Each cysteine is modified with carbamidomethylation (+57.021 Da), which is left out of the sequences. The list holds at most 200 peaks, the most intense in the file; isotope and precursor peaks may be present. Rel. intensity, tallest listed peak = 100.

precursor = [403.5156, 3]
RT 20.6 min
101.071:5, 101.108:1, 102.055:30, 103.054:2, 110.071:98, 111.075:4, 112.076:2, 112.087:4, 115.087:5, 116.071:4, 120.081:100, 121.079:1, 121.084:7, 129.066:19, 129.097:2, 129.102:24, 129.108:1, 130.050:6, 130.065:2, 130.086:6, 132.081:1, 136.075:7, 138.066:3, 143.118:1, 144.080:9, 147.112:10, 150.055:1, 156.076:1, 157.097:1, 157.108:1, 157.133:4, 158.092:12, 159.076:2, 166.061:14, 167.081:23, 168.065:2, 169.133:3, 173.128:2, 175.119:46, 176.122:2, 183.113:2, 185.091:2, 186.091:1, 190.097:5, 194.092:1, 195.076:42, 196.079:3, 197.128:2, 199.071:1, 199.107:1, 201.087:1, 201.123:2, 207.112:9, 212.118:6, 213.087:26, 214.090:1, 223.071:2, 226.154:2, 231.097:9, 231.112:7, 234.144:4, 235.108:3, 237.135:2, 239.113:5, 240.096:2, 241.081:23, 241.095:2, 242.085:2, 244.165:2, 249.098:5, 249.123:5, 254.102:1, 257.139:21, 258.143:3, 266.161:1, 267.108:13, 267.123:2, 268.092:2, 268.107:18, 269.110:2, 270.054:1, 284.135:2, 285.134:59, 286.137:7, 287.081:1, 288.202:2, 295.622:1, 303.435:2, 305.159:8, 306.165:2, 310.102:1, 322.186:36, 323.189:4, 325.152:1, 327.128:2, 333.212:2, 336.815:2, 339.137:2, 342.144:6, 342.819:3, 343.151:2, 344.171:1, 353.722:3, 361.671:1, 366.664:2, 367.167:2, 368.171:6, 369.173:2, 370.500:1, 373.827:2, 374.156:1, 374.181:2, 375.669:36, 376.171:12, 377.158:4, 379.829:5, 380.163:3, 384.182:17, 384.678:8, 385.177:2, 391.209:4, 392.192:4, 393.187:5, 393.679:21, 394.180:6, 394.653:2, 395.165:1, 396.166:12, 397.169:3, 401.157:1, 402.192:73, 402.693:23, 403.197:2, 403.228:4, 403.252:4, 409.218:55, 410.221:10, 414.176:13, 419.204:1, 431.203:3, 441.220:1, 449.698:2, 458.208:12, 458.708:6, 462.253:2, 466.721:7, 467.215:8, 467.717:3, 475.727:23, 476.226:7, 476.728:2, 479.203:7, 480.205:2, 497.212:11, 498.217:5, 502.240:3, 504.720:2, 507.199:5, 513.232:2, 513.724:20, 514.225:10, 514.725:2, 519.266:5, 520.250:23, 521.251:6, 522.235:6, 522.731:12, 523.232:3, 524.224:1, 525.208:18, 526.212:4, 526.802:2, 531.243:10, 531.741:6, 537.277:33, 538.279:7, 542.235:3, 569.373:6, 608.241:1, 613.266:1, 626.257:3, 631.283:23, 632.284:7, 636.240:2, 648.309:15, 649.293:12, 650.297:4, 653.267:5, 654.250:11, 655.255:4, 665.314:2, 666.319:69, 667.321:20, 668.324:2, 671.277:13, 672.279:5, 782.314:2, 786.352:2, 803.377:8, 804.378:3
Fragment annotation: 175.119 -> y1; 322.186 -> y2; 409.218 -> y3; 537.277 -> y4; 666.319 -> y5; 803.377 -> y6; 475.727 -> y7^2; 157.108 -> y1-H2O; 158.092 -> y1-NH3; 305.159 -> y2-NH3; 391.209 -> y3-H2O; 392.192 -> y3-NH3; 519.266 -> y4-H2O; 520.250 -> y4-NH3; 648.309 -> y5-H2O; 649.293 -> y5-NH3; 325.152 -> y5-NH3^2; 786.352 -> y6-NH3; 393.187 -> y6-H2O^2; 393.679 -> y6-NH3^2; 466.721 -> y7-H2O^2; 467.215 -> y7-NH3^2; 531.243 -> y8-H2O^2; 241.081 -> b2-H2O; 525.208 -> b4-H2O; 654.250 -> b5-H2O; 782.314 -> b6-H2O; 102.055 -> a1; 231.097 -> a2; 207.112 -> int(SF-CO); 235.108 -> int(SF); 239.113 -> int(HE-CO); 249.098 -> int(HE-H2O); 257.139 -> int(FH-CO); 267.108 -> int(HE); 285.134 -> int(FH); 377.158 -> int(HEQ-H2O); 395.165 -> int(HEQ); 396.166 -> int(EFH-H2O); 414.176 -> int(EFH); 542.235 -> int(FHEQ); 101.071 -> Imm-Q; 110.071 -> Imm-H; 112.087 -> Imm-R-NH3; 120.081 -> Imm-F; 111.075 -> Imm-H iso1; 121.084 -> Imm-F iso1; 176.122 -> y1 iso1; 242.085 -> b2-H2O iso1; 258.143 -> int(FH-CO) iso1; 286.137 -> int(FH) iso1; 306.165 -> y2-NH3 iso1; 323.189 -> y2 iso1; 394.180 -> y6-NH3^2 iso1; 397.169 -> int(EFH-H2O) iso1; 410.221 -> y3 iso1; 467.717 -> y7-NH3^2 iso1; 476.226 -> y7^2 iso1; 476.728 -> y7^2 iso2; 521.251 -> y4-NH3 iso1; 526.212 -> b4-H2O iso1; 531.741 -> y8-H2O^2 iso1; 538.279 -> y4 iso1; 650.297 -> y5-NH3 iso1; 655.255 -> b5-H2O iso1; 667.321 -> y5 iso1; 668.324 -> y5 iso2; 804.378 -> y6 iso1
Proposed peptides:
1. EEFHEQSFR [0.99]
Modified residues: none
Elemental formula: C53H73N15O18
Share of listed intensity explained: 57%
Cleavages seen: 7 of 8
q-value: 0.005
Protein match: Factor VII-activating protease (HABP2, Q14520)
Neutral mass: 1207.525 Da

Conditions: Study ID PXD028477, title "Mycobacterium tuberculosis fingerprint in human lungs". Species in the dataset: Homo sapiens and Mycobacterium tuberculosis H37Rv. Conditions of this sample: material: exhaled breath condensate; extract: total protein, trypsin digest. Proteolysis was carried out with trypsin. Instrument | Q Exactive HF-X.